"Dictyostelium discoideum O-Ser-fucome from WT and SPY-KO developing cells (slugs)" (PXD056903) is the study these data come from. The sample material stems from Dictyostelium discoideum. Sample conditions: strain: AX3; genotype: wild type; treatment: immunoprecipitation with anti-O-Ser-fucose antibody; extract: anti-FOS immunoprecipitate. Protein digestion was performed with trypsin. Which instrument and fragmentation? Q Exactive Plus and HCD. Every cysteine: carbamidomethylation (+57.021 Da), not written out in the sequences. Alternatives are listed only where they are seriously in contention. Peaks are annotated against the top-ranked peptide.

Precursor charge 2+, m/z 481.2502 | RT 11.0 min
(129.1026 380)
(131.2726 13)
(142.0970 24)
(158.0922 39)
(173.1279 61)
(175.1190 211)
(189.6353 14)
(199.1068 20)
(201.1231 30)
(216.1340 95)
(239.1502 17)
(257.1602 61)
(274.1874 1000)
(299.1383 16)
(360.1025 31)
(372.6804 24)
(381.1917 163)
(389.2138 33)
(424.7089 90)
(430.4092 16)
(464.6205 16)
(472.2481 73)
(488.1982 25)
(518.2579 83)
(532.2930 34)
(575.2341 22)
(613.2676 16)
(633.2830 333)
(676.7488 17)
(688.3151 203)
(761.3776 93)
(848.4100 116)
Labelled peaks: y1 = 175.1190 | y2 = 274.1874 | y3 = 389.2138 | y4 = 518.2579 | y5 = 633.2830 | y6 = 761.3776 | y6(2+) = 381.1917 | y7 = 848.4100 | y7(2+) = 424.7089 | b2 = 201.1231 | b6 = 688.3151 | y1-NH3 = 158.0922 | y2-NH3 = 257.1602 | y6-NH3(2+) = 372.6804 | a2 = 173.1279 | parent-H2O(2+) = 472.2481 | SK internal = 216.1340 | DED internal = 360.1025 | KDED internal = 488.1982
First choice: LSKDEDVR - high, 99%
Modified residues: none
Monoisotopic mass: 960.4876 Da
Mass error: -1.8 ppm
Backbone bonds with an ion: 7 of 7
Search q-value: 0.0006
Species: Dictyostelium discoideum